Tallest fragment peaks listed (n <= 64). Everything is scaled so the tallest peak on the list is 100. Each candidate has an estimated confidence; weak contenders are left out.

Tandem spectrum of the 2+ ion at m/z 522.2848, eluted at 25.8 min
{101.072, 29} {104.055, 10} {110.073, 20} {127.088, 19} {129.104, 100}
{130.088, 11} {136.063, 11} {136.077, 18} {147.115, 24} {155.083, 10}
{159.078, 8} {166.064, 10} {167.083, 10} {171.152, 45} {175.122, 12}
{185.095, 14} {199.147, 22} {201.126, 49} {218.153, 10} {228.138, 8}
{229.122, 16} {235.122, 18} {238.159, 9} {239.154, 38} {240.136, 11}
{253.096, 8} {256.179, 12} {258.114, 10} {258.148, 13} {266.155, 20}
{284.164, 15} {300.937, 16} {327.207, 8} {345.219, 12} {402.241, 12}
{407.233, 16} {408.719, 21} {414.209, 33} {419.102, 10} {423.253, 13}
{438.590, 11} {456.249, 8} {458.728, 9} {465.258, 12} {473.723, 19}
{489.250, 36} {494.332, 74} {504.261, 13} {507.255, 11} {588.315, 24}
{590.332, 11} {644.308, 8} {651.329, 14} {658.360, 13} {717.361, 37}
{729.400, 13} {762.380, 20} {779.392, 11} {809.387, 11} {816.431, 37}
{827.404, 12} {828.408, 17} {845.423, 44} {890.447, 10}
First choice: VVQEVGQER [0.99]
Modified residues: none
Chemical formula: C43H74N14O16
Mass error: +13.7 ppm
Precursor neutral mass: 1042.555 Da
Residues the ladder does not order: G6-E8
Fragment assignments: 101.072 (imm(Q)), 171.152 (a2+), 175.122 (y1+), 199.147 (b2+), 327.207 (b3+), 456.249 (b4+), 489.250 (y4+), 588.315 (y5+), 717.361 (y6+), 827.404 (y7-H2O+), 845.423 (y7+)

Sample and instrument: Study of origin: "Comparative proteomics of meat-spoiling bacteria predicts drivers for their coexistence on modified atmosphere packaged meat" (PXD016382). The sample: material: bacterial cells; medium: meat simulation medium; time: exponential growth phase. The enzyme used for digestion was trypsin. How were the spectra acquired? On Q Exactive HF-X, using HCD.